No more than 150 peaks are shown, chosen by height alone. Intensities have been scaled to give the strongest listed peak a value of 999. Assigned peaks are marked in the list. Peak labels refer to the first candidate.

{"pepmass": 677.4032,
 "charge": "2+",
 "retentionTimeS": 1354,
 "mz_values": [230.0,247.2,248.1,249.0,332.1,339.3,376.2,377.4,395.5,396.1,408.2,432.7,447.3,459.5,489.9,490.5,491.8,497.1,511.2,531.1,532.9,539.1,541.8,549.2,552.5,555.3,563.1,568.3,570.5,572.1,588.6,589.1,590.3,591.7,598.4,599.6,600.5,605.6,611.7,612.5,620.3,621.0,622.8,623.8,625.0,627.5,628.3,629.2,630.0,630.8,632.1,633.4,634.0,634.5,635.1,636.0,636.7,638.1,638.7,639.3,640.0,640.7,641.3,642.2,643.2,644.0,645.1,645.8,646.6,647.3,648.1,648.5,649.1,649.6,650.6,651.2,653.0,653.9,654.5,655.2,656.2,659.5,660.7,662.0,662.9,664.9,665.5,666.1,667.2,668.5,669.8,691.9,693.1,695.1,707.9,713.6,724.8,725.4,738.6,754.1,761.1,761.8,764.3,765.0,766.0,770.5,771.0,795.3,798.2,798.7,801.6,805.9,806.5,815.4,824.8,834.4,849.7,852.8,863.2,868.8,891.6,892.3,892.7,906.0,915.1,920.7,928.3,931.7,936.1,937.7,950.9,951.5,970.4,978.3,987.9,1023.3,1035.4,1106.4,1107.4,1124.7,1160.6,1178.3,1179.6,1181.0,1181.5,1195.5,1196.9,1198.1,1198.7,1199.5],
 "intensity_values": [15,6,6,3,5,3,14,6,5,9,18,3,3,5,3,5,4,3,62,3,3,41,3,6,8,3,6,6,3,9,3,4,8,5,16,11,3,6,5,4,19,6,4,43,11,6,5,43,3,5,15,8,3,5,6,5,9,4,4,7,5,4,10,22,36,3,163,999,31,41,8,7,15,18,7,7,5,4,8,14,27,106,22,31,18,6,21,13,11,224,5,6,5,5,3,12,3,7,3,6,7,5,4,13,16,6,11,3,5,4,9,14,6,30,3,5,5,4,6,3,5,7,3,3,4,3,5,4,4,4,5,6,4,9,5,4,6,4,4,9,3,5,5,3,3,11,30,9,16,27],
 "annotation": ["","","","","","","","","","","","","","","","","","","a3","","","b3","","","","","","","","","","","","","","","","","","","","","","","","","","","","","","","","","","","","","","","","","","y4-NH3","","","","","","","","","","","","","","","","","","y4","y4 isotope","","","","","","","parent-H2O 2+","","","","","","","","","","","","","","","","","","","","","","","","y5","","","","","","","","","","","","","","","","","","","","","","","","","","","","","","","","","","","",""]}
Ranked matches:
1. [TMT6plex]-HGDRSPVK[TMT6plex] 90%
Modified residues: a TMT 6/10/11-plex tag on the N-terminus and a TMT 6/10/11-plex tag on K8
Chemical formula: C53[13C]8H102N16[15N]2O16
Calculated monoisotopic mass: 1352.7930 Da
Precursor error: -0.9 ppm
Intensity explained: 18%
Bonds covered: 2 of 7
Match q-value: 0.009
Protein match: Lysosomal acid phosphatase (Acp2, P24638)
Precursor neutral mass: 1352.792 Da

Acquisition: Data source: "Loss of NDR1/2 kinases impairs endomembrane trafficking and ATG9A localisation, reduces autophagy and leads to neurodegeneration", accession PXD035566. The sample comes from Mus musculus. Experimental condition: strain: C57BL/6J background; material: hippocampus; time: postnatal day 20; extract: total proteome (phospho-enrichment flow-through), high-pH reversed-phase fraction; tmt mix: 5 control and 5 Ndr1/2 double knockout hippocampi; fraction: high-pH fraction 4. Digestion protease: trypsin. Recorded with CID fragmentation (instrument: Orbitrap Eclipse). Expect fragment mass errors of up to 0.5 m/z.